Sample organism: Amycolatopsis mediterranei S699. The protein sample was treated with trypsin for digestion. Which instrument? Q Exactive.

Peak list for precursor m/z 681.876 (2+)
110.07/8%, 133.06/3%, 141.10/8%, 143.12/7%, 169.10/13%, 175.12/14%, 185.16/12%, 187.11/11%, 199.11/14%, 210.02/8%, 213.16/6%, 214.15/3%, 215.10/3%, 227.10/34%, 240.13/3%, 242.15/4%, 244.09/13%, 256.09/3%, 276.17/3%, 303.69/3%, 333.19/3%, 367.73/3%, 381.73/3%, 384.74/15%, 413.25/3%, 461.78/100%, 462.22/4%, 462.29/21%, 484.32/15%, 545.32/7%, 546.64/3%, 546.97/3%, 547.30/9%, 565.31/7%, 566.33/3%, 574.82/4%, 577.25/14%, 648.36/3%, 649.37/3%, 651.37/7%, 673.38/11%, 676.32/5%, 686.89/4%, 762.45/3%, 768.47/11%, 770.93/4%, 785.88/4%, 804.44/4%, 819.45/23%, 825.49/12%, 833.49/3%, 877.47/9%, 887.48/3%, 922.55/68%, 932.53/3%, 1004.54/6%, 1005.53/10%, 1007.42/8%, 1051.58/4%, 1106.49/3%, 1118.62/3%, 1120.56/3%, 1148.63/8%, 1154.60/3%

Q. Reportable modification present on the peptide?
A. None.

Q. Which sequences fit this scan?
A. DVPEPGPGQVLVR (very strong)

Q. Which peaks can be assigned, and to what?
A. 175.12 = y1 | 185.16 = VL-CO internal | 187.11 = a2 | 199.11 = PE-CO internal | 213.16 = VL internal | 215.10 = b2 | 227.10 = PE internal | 384.74 = y7 2+ | 413.25 = y8 2+ | 461.78 = y9 2+ | 574.82 = y11 2+ | 577.25 = b6-H2O | 768.47 = y7 | 825.49 = y8 | 922.55 = y9 | 1051.58 = y10 | 1148.63 = y11

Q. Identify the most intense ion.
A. m/z 461.78 is identified as y9 2+, representing the last 9 residues (PGPGQVLVR), charge 2+.

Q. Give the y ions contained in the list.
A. y1, y7, y8, y9, y10 and y11.

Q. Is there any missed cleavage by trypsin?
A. No site was missed.

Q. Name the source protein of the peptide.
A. NADPH:quinone reductase and related Zn-dependent oxidoreductase (RAM_26390, A0A9R0UAK9), residues 19 to 31.